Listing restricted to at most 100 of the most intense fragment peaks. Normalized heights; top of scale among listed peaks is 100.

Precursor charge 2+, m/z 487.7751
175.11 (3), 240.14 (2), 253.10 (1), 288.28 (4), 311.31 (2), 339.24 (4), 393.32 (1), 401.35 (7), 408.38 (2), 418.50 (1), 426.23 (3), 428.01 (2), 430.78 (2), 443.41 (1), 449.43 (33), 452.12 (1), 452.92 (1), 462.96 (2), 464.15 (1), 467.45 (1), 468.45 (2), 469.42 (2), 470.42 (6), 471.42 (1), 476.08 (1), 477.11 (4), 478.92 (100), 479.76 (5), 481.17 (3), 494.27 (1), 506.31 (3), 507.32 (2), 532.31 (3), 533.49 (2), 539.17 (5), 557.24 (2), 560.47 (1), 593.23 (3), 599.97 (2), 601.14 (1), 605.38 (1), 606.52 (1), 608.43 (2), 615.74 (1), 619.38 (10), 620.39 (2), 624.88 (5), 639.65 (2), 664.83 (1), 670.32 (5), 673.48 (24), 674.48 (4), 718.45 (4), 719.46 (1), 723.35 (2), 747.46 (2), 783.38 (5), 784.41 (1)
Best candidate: QQVSMLIR
Probability: 99%
Runners-up: none found
Modifications: none; Formula: C41H75N13O12S; Theoretical neutral mass: 973.5379 Da; Share of listed intensity explained: 52%; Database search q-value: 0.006; Protein match: Prohibitin (A0A8W8K0N9); Protein positions: 155-162; Measured neutral mass: 973.536 Da; Residues whose order the peaks leave open: none
Matched peaks: parent-H2O++ (478.92) | y5 (619.38) | y3 (401.35) | b6-NH3 (670.32) | b7-NH3 (783.38) | y2 (288.28) | y6 (718.45) | b3-NH3 (339.24) | y1 (175.11) | y4 (532.31) | b4-NH3 (426.23) | b2-NH3 (240.14) | y5 isotope (620.39) | b5-NH3 (557.24) | b7-NH3 isotope (784.41) | y6 isotope (719.46)

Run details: In terms of species, the sample is from Magallana gigas. Digestion was done with trypsin. Low-resolution MS/MS; allow 0.5 m/z on fragment masses.